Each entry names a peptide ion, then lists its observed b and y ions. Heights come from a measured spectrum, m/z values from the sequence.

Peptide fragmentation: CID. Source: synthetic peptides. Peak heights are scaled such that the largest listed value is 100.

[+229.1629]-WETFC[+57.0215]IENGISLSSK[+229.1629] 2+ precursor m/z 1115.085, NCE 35
1853.8942 = 4 b14
1813.9203 = 22 y14
1766.8621 = 9 b13
1684.8777 = 37 y13
1679.8301 = 9 b12
1583.8301 = 30 y12
1566.7460 = 17 b11
1479.7140 = 56 b10
1436.7616 = 53 y11
1366.6299 = 37 b9
1309.6084 = 40 b8
1276.7310 = 39 y10
1195.5656 = 72 b7
1163.6470 = 69 y9
1066.5229 = 55 b6
1034.6044 = 75 y8
953.4388 = 73 b5
920.5614 = 61 y7
907.4638 = 1 y14^2
863.5400 = 24 y6
793.4082 = 35 b4
792.4186 = 4 y12^2
750.4559 = 100 y5
663.4238 = 23 y4
646.3398 = 37 b3
550.3398 = 53 y3
545.2921 = 50 b2
517.8058 = 1 y8^2
463.3078 = 25 y2
416.2495 = 20 b1
376.2757 = 20 y1

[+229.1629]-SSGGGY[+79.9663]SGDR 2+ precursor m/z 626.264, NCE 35
1077.4087 = 100 b9
962.3818 = 14 b8
935.3254 = 23 y9
905.3604 = 9 b7
848.2935 = 21 y8
818.3283 = 25 b6
791.2720 = 17 y7
734.2505 = 7 y6
677.2291 = 2 y5
575.2986 = 12 b5
518.2772 = 12 b4
461.2557 = 16 b3
434.1994 = 9 y4
424.6504 = 1 y8^2
404.2343 = 14 b2
347.1674 = 5 y3
317.2022 = 16 b1
290.1459 = 6 y2
175.1190 = 2 y1

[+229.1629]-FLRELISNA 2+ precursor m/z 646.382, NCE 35
1088.6665 = 12 b7
1001.6345 = 32 b6
915.5258 = 18 y8
888.5505 = 13 b5
802.4418 = 8 y7
775.4664 = 7 b4
601.8584 = 100 b8^2
544.8369 = 30 b7^2
501.3209 = 33 b6^2
490.3227 = 8 b2
444.7789 = 23 b5^2
388.2368 = 18 b4^2
377.2386 = 10 b1
291.1299 = 3 y3
204.0979 = 2 y2

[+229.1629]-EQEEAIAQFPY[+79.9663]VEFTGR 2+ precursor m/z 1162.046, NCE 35
1843.8353 = 4 b13
1836.8204 = 4 y15
1714.7927 = 9 b12
1707.7778 = 2 y14
1615.7242 = 3 b11
1578.7352 = 14 y13
1507.6981 = 13 y12
1394.6140 = 51 y11
1372.6946 = 3 b10
1323.5769 = 6 y10
1275.6418 = 71 b9
1195.5183 = 50 y9
1128.5735 = 100 b8
1048.4500 = 91 y8
1000.5148 = 43 b7
982.9431 = 9 y16^2
951.3972 = 12 y7
929.4777 = 63 b6
918.9138 = 6 y15^2
854.3925 = 3 y14^2
816.3937 = 57 b5
789.8713 = 5 y13^2
754.3527 = 2 y12^2
745.3566 = 32 b4
708.3675 = 11 y6
697.8107 = 4 y11^2
616.3140 = 15 b3
609.2991 = 9 y5
598.2628 = 4 y9^2
524.7286 = 2 y8^2
487.2714 = 9 b2
480.2565 = 8 y4
359.2128 = 6 b1
333.1881 = 1 y3

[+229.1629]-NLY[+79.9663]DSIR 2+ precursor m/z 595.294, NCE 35
1015.4699 = 7 b6
902.3858 = 7 b5
846.3757 = 5 y6
815.3538 = 63 b4
733.2916 = 2 y5
700.3268 = 4 b3
490.2620 = 3 y4
457.2972 = 8 b2
375.2350 = 100 y3
344.2131 = 12 b1
288.2030 = 8 y2
175.1190 = 12 y1

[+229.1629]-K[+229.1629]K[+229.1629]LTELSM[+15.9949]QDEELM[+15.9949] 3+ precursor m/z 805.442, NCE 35
1127.4595 = 3 y9
1125.1370 = 78 b13^2
1068.5948 = 100 b12^2
1014.3754 = 1 y8
1004.0736 = 27 b11^2
939.5523 = 32 b10^2
882.0388 = 12 b9^2
818.0095 = 5 b8^2
780.3080 = 3 y6
744.4918 = 17 b7^2
700.9758 = 12 b6^2
644.4338 = 10 b5^2
587.4281 = 3 b1
579.9125 = 3 b4^2
529.3887 = 1 b3^2
279.1373 = 8 y2

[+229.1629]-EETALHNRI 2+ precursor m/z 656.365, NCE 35
1024.5261 = 20 b7
953.5163 = 40 y8
910.4832 = 30 b6
824.4737 = 60 y7
773.4243 = 90 b5
723.4260 = 20 y6
660.3402 = 30 b4
590.8173 = 100 b8^2
589.3031 = 30 b3
539.3049 = 30 y4
512.7667 = 40 b7^2
488.2554 = 50 b2
455.7452 = 20 b6^2
402.2459 = 10 y3
359.2128 = 30 b1

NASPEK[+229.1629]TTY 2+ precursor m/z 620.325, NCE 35
1054.5618 = 19 y7
967.5298 = 100 y6
957.5203 = 10 b7
870.4770 = 2 y5
856.4726 = 11 b6
741.4344 = 5 y4
563.3031 = 5 y8^2
529.7876 = 46 b8^2
527.7845 = 63 y7^2
499.2147 = 5 b5
484.2685 = 81 y6^2
479.2638 = 6 b7^2
435.7422 = 2 y5^2
428.7399 = 7 b6^2
384.1765 = 4 y3
283.1288 = 7 y2
273.1194 = 14 b3
186.0873 = 12 b2

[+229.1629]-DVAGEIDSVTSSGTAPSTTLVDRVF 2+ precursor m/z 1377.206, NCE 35
1939.9607 = 15 y19
1904.9286 = 3 b18
1824.9338 = 61 y18
1737.9017 = 4 y17
1638.8334 = 40 y16
1619.7961 = 22 b15
1548.7590 = 10 b14
1537.7856 = 21 y15
1450.7537 = 13 y14
1447.7114 = 6 b13
1390.6899 = 7 b12
1363.7216 = 8 y13
1306.7002 = 12 y12
1303.6578 = 10 b11
1294.6663 = 26 b24^2
1245.1321 = 21 b23^2
1216.6259 = 15 b10
1205.6525 = 22 y11
1155.5767 = 5 y23^2
1134.6154 = 67 y10
1120.0581 = 16 y22^2
1115.5781 = 25 b9
1091.5474 = 4 y21^2
1037.5626 = 12 y9
1016.5098 = 14 b8
970.4840 = 3 y19^2
950.5306 = 5 y8
929.4777 = 100 b7
869.4545 = 1 y17^2
849.4828 = 8 y7
819.9203 = 1 y16^2
814.4508 = 16 b6
769.3965 = 1 y15^2
701.3668 = 26 b5
635.3511 = 4 y5
572.3242 = 7 b4
536.2827 = 2 y4
515.3027 = 10 b3
444.2656 = 8 b2
421.2558 = 8 y3

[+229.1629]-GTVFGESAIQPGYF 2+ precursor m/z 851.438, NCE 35
1219.6520 = 100 b10
1091.5934 = 31 b9
978.5094 = 6 b8
882.4356 = 1 y8
820.4402 = 9 b6
795.4036 = 1 y7
724.3665 = 2 y6
634.3762 = 2 b4
611.2824 = 16 y5
487.3078 = 2 b3
483.2238 = 54 y4
329.1496 = 4 y2

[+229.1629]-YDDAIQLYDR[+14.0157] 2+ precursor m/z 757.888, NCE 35
1326.6415 = 13 b9
1211.6146 = 3 b8
1122.5426 = 5 y9
1048.5513 = 10 b7
1007.5156 = 19 y8
935.4672 = 20 b6
892.4887 = 54 y7
821.4516 = 3 y6
807.4086 = 17 b5
708.3675 = 8 y5
694.3245 = 21 b4
623.2874 = 100 b3
580.3090 = 4 y4
508.2605 = 46 b2
467.2249 = 3 y3
411.2294 = 3 y6^2
393.2336 = 12 b1
304.1616 = 1 y2

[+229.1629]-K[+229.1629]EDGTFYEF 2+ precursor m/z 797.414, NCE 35
1299.6985 = 4 b7
1136.6353 = 4 b6
989.5668 = 2 b5
888.5191 = 1 b4
831.4976 = 23 b3
763.3297 = 2 y6
716.4707 = 5 b2
714.8742 = 100 b8^2
706.3083 = 3 y5
650.3529 = 27 b7^2
587.4281 = 3 b1
568.8212 = 24 b6^2
495.2870 = 7 b5^2
458.1922 = 1 y3
444.7632 = 1 b4^2

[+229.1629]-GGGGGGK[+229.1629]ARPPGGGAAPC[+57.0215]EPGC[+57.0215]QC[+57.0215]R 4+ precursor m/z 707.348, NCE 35
1163.4391 = 9 y9
1066.3864 = 4 y8
1025.5363 = 19 b19^2
961.0150 = 3 b18^2
949.4144 = 1 y18^2
906.3557 = 7 y7
884.7580 = 3 b24^3
835.8452 = 1 y16^2
832.4733 = 64 b16^2
831.4144 = 2 b23^3
809.3861 = 1 y22^3
796.9547 = 18 b15^2
788.7282 = 2 b22^3
777.3130 = 44 y6
761.4362 = 3 b14^2
735.3847 = 3 b21^3
684.0266 = 100 b19^3
681.7710 = 2 y12^2
680.2603 = 35 y5
675.9039 = 14 b11^2
653.2603 = 24 y11^2
641.0124 = 19 b18^3
633.2787 = 2 y18^3
627.3776 = 2 b10^2
623.2388 = 2 y4
617.7417 = 4 y10^2
587.6689 = 3 b17^3
582.2231 = 13 y9^2
578.8512 = 5 b9^2
555.3179 = 29 b16^3
533.6968 = 1 y8^2
531.6389 = 7 b15^3
507.9599 = 1 b14^3
488.9527 = 2 b13^3
469.9456 = 1 b12^3
465.2821 = 1 b7^2
463.2082 = 2 y3
389.1602 = 11 y6^2
386.2365 = 1 b9^3
340.6338 = 1 y5^2
335.1496 = 1 y2